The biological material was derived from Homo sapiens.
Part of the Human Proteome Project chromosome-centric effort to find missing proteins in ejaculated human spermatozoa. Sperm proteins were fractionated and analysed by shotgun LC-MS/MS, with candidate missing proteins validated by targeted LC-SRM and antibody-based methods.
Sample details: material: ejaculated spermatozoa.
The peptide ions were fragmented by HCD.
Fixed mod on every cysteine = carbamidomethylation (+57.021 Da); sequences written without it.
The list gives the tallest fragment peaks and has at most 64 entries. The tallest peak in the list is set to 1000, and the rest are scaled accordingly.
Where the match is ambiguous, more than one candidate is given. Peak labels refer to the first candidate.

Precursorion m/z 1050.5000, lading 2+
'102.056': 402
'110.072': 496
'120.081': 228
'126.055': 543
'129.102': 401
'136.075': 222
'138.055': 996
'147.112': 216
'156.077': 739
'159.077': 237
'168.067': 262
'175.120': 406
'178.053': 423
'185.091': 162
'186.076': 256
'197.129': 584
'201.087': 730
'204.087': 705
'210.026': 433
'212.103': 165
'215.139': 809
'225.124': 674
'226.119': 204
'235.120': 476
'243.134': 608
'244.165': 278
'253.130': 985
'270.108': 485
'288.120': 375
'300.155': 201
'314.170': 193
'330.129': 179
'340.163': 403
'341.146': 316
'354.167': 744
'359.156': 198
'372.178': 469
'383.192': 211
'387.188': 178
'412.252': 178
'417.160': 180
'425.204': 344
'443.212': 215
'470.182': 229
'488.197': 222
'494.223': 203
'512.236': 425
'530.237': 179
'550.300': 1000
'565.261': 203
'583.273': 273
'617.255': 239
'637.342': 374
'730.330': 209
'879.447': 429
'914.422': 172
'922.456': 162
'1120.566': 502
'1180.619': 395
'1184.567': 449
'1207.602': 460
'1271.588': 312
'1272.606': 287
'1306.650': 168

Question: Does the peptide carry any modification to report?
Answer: Yes, it is modified: oxidation on M13.

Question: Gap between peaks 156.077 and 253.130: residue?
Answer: Gap of 97.053 observed, consistent with residue mass 97.053 for proline (P).

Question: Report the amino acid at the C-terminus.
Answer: H, that is, histidine.

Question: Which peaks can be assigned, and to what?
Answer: 102.056 a1; 110.072 imm(H); 156.077 y1; 159.077 int(AS); 185.091 int(SP); 201.087 int(EA); 215.139 a2; 225.124 b2-H2O; 235.120 y2-H2O; 243.134 b2; 253.130 y2; 270.108 int(EAS-H2O); 288.120 int(EAS); 300.155 int(AEV); 314.170 int(IEA); 340.163 y3; 354.167 b3-H2O; 359.156 int(EASA); 372.178 b3; 387.188 int(SAEV); 425.204 b4-H2O; 443.212 b4; 512.236 b5-H2O; 550.300 y5; 583.273 b6-H2O; 730.330 b7; 1120.566 y11-CH4SO; 1184.567 y11; 1207.602 y12-CH4SO; 1271.588 y12

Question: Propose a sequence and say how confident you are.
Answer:
- EIEASAEVSPTTM[+15.9949]TSPISPH, 0.90

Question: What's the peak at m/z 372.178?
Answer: Assignment for m/z 372.178: b3, i.e. the first 3 residues (EIE), charge 1+.

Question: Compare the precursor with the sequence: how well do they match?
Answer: The calculated m/z equals 1050.4937; accordingly, the error equals +6.0 ppm.

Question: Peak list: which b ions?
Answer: b2, b3, b4 and b7.

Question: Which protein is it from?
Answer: Acrosin-binding protein (ACRBP, Q8NEB7), residues 137 to 156.